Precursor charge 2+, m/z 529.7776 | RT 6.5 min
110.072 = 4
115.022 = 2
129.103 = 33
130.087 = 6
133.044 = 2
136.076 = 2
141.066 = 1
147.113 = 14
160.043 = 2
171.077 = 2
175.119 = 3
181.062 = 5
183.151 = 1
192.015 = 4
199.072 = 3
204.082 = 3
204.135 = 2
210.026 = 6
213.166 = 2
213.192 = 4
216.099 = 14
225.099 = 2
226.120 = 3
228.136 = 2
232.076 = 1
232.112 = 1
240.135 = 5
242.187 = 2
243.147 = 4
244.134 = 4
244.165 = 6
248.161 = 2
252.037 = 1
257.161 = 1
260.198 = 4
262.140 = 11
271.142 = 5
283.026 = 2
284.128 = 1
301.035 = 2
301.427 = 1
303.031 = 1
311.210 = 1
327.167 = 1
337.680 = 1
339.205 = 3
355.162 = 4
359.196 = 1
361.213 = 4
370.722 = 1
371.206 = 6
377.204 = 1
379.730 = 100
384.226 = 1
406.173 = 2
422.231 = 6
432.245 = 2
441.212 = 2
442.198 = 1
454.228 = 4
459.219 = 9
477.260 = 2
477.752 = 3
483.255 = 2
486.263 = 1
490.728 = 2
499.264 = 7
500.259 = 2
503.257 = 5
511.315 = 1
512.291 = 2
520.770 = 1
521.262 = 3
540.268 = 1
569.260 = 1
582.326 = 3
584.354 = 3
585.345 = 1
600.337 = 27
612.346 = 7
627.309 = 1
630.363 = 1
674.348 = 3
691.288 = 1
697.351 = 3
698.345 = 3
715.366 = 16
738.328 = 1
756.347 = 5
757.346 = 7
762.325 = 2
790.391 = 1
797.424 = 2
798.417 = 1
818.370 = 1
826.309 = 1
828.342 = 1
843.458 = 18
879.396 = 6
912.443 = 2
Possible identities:
* SQKDPAAVDK [0.99]
PTMs: none
Molecular formula: C44H75N13O17
Error: +0.2 ppm
Explained intensity: 44%
Bonds covered: 8 of 9
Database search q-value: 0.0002
Precursor neutral mass: 1057.541 Da
Residues whose order the peaks leave open: P5-A6
Fragment matches:
- y(1), 147.113
- y(2), 262.140
- y(3), 361.213
- y(4), 432.245
- y(6), 600.337
- y(7), 715.366
- y(8), 843.458
- y(8)^2, 422.231
- y(9)^2, 486.263
- b(2), 216.099
- b(4), 459.219
- b(6), 627.309
- b(7), 698.345
- b(8), 797.424
- b(9), 912.443
- y(1)-H2O, 129.103
- y(1)-NH3, 130.087
- y(6)-H2O, 582.326
- y(7)-H2O, 697.351
- y(9)-H2O^2, 477.260
- y(9)-NH3^2, 477.752
- b(2)-NH3, 199.072
- b(3)-NH3, 327.167
- b(4)-H2O, 441.212
- b(4)-NH3, 442.198
- prec-H2O^2, 520.770
- prec-NH3^2, 521.262
- int PAA, 240.135
- int PAAV, 339.205
- int DPAA, 355.162
- int PAAVD, 454.228

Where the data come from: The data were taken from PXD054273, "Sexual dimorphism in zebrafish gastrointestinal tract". Organism of origin: Danio rerio. The sample: material: gastrointestinal tract. Protein digestion was performed with trypsin. MS/MS on Q Exactive HF, fragmentation by HCD.